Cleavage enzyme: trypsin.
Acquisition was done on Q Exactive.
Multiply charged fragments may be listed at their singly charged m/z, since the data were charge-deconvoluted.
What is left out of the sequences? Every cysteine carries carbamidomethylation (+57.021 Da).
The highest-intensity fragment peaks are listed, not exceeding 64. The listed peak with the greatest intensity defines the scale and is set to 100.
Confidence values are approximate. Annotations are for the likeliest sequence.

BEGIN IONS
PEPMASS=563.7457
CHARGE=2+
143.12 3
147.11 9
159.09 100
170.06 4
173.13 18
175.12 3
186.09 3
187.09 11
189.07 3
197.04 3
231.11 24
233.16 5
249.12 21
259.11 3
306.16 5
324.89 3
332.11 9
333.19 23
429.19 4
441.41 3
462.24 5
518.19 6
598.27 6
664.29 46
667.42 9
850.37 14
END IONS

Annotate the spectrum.
147.11 y1 | 333.19 y2 | 462.24 y3 | 664.29 y5 | 850.37 y6 | 259.11 b2-H2O | 249.12 a2 | 332.11 internal SDE | 518.19 internal WSDE | 159.09 imm W

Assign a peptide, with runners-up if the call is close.
EFWSDEWK
Reliability: firm

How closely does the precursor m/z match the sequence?
Against the calculated m/z of 563.7456, the error is +0.1 ppm.

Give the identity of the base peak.
m/z 159.09 = imm W; the immonium ion of tryptophan.

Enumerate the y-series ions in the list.
y1, y2, y3, y5 and y6.

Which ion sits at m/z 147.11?
The m/z 147.11 peak is y1, meaning the last residue (K), charge 1+.